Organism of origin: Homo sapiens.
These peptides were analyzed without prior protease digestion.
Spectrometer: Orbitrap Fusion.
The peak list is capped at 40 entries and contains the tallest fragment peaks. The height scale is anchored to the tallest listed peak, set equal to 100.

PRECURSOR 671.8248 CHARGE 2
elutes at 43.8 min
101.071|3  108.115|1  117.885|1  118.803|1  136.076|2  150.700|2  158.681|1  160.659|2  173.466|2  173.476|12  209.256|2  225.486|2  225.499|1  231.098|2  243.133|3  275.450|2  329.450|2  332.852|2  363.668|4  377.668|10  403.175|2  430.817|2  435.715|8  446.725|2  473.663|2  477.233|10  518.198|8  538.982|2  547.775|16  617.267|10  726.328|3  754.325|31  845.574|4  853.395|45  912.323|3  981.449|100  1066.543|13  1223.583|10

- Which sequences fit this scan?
  [-17.0265]-QGPHDVHVQIET
Chance of being right: 99%
Lower-ranked matches: none

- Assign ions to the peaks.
  101.071 imm. Q; 231.098 y2-H2O; 243.133 int IE; 377.668 b7 2+; 403.175 b4; 518.198 b5; 547.775 b10 2+; 617.267 b6; 726.328 a7; 754.325 b7; 853.395 b8; 981.449 b9; 1223.583 b11

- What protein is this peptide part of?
  L-amino-acid oxidase (IL4I1, Q96RQ9), residues 292 to 303.

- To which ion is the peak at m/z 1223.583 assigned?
  Assignment for m/z 1223.583: b11, i.e. the first 11 residues (QGPHDVHVQIE), charge 1+.

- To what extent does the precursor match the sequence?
  The deviation from the calculated m/z of 671.8229 is +2.8 ppm.

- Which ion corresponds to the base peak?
  The peak at m/z 981.449 comes from b9, that is, the first 9 residues (QGPHDVHVQ), charge 1+.